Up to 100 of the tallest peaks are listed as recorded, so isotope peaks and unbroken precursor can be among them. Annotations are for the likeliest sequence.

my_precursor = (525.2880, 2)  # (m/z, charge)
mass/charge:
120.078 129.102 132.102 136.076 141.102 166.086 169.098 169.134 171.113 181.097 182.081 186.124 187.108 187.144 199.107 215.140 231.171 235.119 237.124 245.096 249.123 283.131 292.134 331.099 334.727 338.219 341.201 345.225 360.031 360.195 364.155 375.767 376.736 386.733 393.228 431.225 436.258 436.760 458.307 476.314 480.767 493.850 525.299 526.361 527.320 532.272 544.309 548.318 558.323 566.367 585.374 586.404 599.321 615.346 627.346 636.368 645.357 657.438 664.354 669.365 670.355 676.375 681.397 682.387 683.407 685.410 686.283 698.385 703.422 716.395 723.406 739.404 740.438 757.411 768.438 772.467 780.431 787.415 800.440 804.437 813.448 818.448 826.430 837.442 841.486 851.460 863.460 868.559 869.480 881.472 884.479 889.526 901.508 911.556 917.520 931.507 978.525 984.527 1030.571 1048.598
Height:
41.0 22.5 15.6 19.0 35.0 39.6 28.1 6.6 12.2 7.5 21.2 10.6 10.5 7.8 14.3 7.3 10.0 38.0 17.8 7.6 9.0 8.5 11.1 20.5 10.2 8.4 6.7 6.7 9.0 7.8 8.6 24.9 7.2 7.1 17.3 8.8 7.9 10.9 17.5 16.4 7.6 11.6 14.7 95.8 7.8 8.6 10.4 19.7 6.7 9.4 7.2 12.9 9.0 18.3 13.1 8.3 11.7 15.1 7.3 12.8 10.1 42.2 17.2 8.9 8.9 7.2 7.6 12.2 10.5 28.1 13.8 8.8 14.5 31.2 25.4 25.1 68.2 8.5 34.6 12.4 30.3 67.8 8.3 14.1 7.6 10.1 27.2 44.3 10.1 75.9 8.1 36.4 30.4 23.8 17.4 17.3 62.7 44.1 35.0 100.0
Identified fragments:
166.086  y(1) +F
237.124  y(2) +A
636.368  y(6)
723.406  y(7) +S
780.431  y(8) +G
881.472  y(9) +T
978.525  y(10) +P
169.098  b(2) +AP
599.321  b(7)
813.448  b(9) +TL
884.479  b(10) +A
863.460  y(9)-18
480.767  y(10)-18^2
141.102  a(2)
120.078  imm. F
Putative peptide: APTGSGKTLAF
How sure: 99%
Monoisotopic mass: 1048.5553 Da
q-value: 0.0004
Order not fixed by the main ion series: G6-K7, T8-L9
Probable second peptide in the scan: EFDAKLARV/2 at m/z 524.80, with y(3) 345.225, y(4) 458.307, y(5) 586.404, y(6) 657.438, y(7) 772.467, b(8) 931.507

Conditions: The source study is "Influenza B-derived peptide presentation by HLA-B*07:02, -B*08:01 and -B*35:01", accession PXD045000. Sample origin: Homo sapiens. The sample: strain: C1R.B*35:01; material: B-lymphoblastoid cells; genotype: transfected with HLA-B*35:01; treatment: uninfected; extract: HLA class I peptides immunopurified with W6/32 antibody; fraction: pool 6. Digestion protocol: none (no protease). For these measurements the instrument was Q Exactive.